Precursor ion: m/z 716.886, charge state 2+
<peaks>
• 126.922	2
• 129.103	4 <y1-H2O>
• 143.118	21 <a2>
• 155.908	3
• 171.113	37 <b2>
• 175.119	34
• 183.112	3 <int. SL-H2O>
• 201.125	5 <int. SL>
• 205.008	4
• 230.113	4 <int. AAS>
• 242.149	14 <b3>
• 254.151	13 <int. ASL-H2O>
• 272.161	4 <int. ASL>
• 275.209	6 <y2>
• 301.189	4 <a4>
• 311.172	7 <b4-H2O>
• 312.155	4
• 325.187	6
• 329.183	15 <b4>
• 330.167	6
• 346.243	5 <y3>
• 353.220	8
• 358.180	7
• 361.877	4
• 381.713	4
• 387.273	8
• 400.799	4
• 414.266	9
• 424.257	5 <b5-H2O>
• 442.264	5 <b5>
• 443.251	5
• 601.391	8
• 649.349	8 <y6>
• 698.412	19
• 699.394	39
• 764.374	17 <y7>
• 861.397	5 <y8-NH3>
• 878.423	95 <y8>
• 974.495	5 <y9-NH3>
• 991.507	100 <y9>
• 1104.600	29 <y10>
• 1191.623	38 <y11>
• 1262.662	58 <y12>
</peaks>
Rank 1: VAASLINDSSEAKK
Conf.: 99%
Modifications: none | Elemental formula: C60H105N17O23 | Theoretical neutral mass: 1431.7569 Da | Share of listed intensity explained: 74% | Cleavages seen: 9 of 13 | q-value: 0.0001 | Protein match: Leukotriene A-4 hydrolase isoform X1 (LOC113504874, A0A7E5WQX7) | Position in protein: 365-378 | Stretches of unproven order: V1-A2, S9-E11

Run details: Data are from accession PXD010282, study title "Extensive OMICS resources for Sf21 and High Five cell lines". The study covers Spodoptera frugiperda and Trichoplusia ni. Protein cleavage by trypsin. Multiply charged fragments may be listed at their singly charged m/z, since the data were charge-deconvoluted.